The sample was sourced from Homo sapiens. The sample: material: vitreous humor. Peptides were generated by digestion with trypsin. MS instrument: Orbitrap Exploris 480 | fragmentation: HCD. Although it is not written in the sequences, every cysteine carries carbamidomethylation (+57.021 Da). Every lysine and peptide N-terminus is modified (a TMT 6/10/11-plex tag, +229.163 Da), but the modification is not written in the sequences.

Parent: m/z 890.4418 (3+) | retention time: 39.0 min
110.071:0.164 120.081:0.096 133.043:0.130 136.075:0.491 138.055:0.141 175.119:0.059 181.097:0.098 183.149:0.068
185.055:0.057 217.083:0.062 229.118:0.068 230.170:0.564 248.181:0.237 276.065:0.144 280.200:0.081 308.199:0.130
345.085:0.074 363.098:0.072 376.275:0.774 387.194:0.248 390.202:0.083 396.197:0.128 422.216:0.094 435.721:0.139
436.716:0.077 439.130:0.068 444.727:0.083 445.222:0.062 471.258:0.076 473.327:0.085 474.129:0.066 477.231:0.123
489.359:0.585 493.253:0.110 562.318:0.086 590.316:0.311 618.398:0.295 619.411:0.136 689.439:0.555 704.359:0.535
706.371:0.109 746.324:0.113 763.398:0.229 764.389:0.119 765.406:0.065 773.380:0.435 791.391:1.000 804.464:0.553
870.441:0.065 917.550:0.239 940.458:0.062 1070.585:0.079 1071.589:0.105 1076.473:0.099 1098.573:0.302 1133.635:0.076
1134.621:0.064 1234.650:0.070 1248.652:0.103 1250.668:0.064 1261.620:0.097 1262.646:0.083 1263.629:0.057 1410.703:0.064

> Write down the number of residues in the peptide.
Residue count: 19.

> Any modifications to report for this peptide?
No modifications to list.

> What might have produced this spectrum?
* CSINSPPLYCDSEIDAELK	0.99

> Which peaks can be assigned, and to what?
m/z 133.043: immonium C(cam)
m/z 136.075: immonium Y
m/z 217.083: internal SE
m/z 229.118: internal ID
m/z 230.170: intact tag
m/z 276.065: internal CD
m/z 308.199: internal PPL
m/z 345.085: internal CDS-H2O
m/z 363.098: internal CDS
m/z 376.275: y1
m/z 390.202: b1
m/z 439.130: internal YCD
m/z 471.258: internal PPLY
m/z 477.231: b2
m/z 489.359: y2
m/z 562.318: a3
m/z 590.316: b3
m/z 618.398: y3
m/z 689.439: y4
m/z 704.359: b4
m/z 763.398: a5
m/z 773.380: b5-H2O
m/z 791.391: b5
m/z 804.464: y5
m/z 870.441: b6-H2O
m/z 917.550: y6
m/z 1070.585: a8
m/z 1071.589: a8 isotope
m/z 1098.573: b8
m/z 1248.652: y9

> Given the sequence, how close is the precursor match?
By calculation the m/z is 890.4449, which means an error of -3.5 ppm.

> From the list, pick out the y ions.
y1, y2, y3, y4, y5, y6 and y9.